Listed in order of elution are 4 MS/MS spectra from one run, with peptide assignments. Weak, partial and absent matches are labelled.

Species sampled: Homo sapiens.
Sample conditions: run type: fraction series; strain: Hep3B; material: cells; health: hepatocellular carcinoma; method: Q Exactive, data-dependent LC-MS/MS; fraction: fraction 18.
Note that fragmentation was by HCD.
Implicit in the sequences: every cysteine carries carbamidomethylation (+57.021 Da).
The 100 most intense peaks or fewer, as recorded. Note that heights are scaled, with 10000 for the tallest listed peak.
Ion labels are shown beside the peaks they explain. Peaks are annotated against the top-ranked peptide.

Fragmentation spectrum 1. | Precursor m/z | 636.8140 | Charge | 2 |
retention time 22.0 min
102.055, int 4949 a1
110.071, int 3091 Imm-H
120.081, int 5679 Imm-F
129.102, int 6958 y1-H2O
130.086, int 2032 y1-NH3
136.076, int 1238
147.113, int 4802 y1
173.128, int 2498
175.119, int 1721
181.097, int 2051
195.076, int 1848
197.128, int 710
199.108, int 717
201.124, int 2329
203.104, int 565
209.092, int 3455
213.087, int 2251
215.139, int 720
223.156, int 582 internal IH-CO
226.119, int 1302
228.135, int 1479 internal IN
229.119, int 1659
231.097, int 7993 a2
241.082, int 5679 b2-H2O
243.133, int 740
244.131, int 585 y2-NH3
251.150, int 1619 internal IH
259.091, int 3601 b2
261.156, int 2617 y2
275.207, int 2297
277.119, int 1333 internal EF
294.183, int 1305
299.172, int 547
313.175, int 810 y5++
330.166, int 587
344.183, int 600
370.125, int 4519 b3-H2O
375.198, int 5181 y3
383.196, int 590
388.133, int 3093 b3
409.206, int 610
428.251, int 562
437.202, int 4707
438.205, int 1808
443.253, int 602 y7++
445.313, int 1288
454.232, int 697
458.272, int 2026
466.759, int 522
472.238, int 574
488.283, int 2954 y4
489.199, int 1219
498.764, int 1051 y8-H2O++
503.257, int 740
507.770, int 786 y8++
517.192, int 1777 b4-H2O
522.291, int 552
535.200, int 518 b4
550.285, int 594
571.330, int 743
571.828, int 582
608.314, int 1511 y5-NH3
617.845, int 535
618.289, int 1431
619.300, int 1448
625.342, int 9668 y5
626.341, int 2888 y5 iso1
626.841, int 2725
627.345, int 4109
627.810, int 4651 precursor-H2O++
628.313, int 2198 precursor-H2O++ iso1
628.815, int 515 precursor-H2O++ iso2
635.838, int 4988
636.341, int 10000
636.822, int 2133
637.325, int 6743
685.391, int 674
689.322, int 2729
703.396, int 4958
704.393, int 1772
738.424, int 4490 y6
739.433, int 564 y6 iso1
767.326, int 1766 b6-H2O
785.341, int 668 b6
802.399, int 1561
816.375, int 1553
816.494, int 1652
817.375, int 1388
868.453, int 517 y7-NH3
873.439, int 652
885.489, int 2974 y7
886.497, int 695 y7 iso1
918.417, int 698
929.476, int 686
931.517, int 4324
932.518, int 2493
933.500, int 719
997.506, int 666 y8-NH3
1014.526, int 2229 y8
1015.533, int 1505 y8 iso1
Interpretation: EEEFIHINNK [99%]

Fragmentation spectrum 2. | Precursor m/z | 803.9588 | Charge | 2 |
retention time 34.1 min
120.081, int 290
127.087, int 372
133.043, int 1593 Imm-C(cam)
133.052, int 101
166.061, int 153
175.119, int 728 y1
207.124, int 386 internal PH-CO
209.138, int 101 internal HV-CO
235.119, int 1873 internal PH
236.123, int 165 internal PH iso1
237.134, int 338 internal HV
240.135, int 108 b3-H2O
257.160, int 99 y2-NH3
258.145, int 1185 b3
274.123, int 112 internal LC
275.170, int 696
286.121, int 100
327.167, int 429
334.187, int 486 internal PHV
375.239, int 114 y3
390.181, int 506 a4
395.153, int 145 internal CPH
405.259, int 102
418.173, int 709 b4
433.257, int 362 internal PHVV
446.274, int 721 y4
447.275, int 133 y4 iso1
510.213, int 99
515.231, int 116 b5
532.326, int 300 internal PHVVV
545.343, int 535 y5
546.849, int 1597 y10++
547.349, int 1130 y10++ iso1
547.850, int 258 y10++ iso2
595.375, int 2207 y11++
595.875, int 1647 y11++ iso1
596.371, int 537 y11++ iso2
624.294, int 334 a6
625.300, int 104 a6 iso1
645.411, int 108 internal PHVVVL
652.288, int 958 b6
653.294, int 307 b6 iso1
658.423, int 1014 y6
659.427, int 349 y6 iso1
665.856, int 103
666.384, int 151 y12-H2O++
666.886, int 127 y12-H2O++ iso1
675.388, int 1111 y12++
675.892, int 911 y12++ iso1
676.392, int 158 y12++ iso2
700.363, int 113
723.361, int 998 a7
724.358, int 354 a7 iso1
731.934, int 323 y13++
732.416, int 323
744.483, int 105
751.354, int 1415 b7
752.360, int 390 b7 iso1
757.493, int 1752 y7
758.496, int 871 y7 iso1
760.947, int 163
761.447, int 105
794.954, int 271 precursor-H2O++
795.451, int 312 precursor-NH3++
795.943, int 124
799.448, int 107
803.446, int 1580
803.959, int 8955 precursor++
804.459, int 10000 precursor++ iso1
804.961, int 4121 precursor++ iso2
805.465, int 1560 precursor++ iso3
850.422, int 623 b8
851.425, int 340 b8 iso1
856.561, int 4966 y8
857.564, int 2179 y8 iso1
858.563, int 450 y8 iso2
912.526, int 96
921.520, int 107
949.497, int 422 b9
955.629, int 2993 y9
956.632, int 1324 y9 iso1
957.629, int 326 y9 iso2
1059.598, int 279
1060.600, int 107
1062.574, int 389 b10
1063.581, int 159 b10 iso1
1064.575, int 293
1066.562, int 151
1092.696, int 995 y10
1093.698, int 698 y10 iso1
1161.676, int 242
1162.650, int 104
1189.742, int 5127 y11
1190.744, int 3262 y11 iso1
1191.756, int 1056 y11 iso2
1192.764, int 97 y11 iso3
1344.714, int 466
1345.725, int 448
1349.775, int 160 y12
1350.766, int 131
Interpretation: SGLCPHVVVLVATVR [99%]

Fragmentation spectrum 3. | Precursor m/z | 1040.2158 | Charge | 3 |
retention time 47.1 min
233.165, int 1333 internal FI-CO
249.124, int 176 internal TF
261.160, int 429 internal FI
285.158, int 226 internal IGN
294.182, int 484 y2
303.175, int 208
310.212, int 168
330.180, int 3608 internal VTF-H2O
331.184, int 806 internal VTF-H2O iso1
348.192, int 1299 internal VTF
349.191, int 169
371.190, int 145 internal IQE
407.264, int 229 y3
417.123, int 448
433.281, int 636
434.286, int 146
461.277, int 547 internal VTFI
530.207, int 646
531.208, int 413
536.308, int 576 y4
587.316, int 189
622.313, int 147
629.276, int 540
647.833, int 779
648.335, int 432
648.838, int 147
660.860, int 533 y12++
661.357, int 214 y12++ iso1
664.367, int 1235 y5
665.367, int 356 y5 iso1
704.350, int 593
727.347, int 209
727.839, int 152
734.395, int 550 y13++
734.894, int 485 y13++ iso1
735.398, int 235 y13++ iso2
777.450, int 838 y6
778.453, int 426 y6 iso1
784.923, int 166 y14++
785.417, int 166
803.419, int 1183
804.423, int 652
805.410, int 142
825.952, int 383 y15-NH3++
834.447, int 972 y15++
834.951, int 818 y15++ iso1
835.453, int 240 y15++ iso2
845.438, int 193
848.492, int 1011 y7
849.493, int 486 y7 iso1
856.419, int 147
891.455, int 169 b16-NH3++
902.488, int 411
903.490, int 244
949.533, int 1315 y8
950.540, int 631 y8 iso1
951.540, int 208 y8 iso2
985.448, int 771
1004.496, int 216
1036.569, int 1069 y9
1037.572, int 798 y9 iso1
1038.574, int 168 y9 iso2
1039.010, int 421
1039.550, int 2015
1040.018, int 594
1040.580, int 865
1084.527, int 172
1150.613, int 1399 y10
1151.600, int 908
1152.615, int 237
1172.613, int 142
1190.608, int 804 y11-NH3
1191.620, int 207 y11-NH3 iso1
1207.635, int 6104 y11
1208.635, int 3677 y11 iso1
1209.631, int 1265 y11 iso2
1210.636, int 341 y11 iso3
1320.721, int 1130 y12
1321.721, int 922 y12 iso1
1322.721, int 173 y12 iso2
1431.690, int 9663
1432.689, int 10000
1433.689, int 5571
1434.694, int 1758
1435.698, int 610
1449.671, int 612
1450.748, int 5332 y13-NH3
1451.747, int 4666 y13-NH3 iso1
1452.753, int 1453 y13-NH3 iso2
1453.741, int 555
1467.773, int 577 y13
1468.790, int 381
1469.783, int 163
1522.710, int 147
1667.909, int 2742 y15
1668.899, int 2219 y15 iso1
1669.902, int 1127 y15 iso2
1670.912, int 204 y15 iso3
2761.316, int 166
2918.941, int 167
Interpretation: (ac)-AVCDIPPRGLKMAVTFIGNSTAIQELFK [65%]; AVCDIPPRGLK(ac)MAVTFIGNSTAIQELFK [35%]
The peaks do not settle the modification site.

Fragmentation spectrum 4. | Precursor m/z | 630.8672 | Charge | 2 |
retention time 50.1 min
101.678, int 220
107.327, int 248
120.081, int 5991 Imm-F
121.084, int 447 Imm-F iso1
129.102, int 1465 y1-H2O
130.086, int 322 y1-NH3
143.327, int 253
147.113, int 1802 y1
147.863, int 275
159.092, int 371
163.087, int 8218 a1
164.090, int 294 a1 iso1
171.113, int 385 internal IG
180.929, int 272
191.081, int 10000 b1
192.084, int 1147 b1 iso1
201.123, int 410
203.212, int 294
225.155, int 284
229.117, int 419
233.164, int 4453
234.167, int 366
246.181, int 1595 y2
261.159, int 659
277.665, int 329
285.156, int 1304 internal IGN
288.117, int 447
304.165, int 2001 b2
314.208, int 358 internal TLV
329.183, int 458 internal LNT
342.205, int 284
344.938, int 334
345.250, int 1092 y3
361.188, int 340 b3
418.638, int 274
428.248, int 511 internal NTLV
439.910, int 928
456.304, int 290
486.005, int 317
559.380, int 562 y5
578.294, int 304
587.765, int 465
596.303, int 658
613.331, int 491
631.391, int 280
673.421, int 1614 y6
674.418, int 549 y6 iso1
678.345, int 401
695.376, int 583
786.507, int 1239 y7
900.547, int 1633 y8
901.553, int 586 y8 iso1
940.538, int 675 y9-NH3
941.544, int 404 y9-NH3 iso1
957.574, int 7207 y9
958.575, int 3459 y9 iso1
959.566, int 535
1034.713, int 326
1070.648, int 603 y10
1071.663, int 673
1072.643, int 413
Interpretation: (carb)-FIGNLNTLVVK [99%]